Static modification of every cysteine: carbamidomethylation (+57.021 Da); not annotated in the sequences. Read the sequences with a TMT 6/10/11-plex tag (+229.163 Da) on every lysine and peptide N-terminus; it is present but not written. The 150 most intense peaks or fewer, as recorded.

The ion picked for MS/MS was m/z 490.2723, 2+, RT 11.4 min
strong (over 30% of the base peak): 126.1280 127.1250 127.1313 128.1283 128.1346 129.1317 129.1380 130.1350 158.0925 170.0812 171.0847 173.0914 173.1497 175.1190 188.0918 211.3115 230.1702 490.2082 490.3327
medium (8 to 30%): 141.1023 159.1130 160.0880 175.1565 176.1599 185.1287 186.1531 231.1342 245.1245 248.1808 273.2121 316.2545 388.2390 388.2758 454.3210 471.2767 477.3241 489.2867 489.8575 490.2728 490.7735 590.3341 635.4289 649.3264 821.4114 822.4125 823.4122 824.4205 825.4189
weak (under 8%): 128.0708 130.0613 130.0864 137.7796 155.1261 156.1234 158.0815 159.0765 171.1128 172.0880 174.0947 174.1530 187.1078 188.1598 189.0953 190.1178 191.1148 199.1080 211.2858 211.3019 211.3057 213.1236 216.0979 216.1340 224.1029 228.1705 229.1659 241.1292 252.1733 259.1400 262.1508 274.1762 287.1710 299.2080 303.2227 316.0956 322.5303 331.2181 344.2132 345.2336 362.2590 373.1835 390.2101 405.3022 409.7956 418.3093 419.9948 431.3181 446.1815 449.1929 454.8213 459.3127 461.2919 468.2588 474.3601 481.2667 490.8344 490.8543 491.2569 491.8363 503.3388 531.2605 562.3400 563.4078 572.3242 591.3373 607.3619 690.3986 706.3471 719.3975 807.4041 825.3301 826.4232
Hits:
1. TGTTQSR 0.90
Modifications: only the fixed ones; Calculated mass: 978.5297 Da; Intensity explained: 49%; Cleavages seen: 5 of 6; Source protein: PDZ and LIM domain protein 5 (Pdlim5, Q8CI51); Organism: Mus musculus
Fragment assignments:
* 126.1280 = reporter ion
* 127.1250 = reporter ion
* 127.1313 = reporter ion
* 128.1283 = reporter ion
* 128.1346 = reporter ion
* 129.1317 = reporter ion
* 129.1380 = reporter ion
* 130.1350 = reporter ion
* 158.0925 = y1-NH3+
* 175.1190 = y1+
* 230.1702 = tag ion
* 245.1245 = y2-NH3+
* 262.1508 = y2+
* 303.2227 = a1+
* 331.2181 = b1+
* 373.1835 = y3-NH3+
* 388.2390 = b2+
* 390.2101 = y3+
* 461.2919 = a3+
* 471.2767 = b3-H2O+
* 481.2667 = precursor-H2O++
* 490.2728 = precursor++
* 490.7735 = precursor++ M+1
* 562.3400 = a4+
* 572.3242 = b4-H2O+
* 590.3341 = b4+
* 591.3373 = b4+ M+1
* 649.3264 = y6+

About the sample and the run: Derived from Mus musculus. Recorded for this sample: material: liver. Digestion: trypsin. Acquired on Q Exactive HF.